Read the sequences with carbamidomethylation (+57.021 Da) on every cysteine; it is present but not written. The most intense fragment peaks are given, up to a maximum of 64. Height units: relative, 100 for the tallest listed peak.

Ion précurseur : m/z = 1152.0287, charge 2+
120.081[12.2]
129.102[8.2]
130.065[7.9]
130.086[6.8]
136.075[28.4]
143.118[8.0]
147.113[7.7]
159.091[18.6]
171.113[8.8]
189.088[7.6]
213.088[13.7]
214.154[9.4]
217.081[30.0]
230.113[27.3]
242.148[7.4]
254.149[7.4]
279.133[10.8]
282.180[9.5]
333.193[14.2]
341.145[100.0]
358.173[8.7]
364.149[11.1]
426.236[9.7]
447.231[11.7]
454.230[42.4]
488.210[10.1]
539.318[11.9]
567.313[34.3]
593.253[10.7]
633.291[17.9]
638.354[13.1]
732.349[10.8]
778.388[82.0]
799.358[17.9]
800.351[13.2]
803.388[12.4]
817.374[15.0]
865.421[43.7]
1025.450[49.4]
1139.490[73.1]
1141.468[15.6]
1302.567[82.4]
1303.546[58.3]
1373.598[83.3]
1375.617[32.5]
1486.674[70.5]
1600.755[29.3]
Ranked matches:
  SEFPDQLLAYNCSPSFNWK, probability 99%
Formula: C105H147N25O32S
Monoisotopic mass: 2302.0365 Da
Error: +2.8 ppm
Explained intensity: 76%
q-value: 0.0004
Annotated peaks:
imm(F): 120.081
y1-H2O: 129.102
y1-NH3: 130.086
imm(Y): 136.075
y1: 147.113
imm(W): 159.091
a2: 189.088
int PD: 213.088
int QL-CO: 214.154
b2: 217.081
int QL: 242.148
y2: 333.193
int PDQ: 341.145
b3: 364.149
y3: 447.231
int PDQL: 454.230
int FPDQ: 488.210
int PDQLL: 567.313
int PDQLLA: 638.354
y6: 778.388
b7-H2O: 799.358
b7-NH3: 800.351
b7: 817.374
y7: 865.421
y8: 1025.450
y9: 1139.490
y10: 1302.567
y11: 1373.598
y12: 1486.674

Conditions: Enzyme: trypsin. The spectra come from Q Exactive, and fragmentation was by HCD.